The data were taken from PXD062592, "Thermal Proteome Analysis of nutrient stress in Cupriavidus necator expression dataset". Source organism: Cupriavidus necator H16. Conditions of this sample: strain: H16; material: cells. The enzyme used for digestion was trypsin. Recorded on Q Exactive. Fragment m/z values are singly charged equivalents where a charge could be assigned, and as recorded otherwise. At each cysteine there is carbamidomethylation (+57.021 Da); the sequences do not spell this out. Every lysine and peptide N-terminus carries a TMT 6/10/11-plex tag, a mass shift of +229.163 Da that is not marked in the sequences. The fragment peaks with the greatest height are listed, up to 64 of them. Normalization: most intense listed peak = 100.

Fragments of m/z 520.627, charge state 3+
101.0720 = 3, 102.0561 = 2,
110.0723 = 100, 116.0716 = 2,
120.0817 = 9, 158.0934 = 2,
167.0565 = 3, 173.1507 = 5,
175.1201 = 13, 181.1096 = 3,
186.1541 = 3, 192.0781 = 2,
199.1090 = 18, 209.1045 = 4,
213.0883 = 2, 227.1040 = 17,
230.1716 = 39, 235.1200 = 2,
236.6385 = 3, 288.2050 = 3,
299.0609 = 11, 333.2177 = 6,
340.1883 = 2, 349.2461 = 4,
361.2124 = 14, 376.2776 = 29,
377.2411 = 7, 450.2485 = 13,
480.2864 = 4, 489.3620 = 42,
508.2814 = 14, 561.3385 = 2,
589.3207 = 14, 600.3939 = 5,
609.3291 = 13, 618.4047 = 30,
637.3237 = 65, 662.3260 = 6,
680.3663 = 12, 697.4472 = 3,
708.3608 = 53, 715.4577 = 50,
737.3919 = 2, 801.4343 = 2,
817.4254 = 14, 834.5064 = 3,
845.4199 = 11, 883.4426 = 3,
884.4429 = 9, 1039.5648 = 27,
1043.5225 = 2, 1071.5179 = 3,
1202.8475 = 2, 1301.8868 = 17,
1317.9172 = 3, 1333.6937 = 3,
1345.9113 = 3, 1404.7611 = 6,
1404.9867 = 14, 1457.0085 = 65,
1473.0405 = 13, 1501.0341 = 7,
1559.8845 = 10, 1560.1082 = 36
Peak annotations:
376.2776,y1 +K
489.3620,y2 +L
618.4047,y3 +E
715.4577,y4 +P
361.2124,b1 +M
508.2814,b2 +F
637.3237,b3 +E
708.3608,b4 +A
845.4199,b5 +H
1071.5179,b7 +PE
600.3939,y3-18
697.4472,y4-18
834.5064,y5-18
333.2177,a1
480.2864,a2
609.3291,a3
680.3663,a4
817.4254,a5
1043.5225,a7
181.1096,AH-28 internal
199.1090,PE-28 internal
209.1045,AH internal
227.1040,PE internal
235.1200,HP internal
340.1883,PEL internal
102.0561,imm E
110.0723,imm H
120.0817,imm F
230.1716,cleaved tag
Candidates:
1) MFEAHPELK (0.99)
Mods: only the fixed ones; Elemental formula: C66[13C]8H116N14[15N]2O18S; Calculated mass: 1558.8583 Da; Matched intensity: 64%; Cleavages seen: 8 of 8; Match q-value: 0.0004; From protein: Flavohemoprotein (hmp, P39662); Species: Cupriavidus necator; Stretches of unproven order: none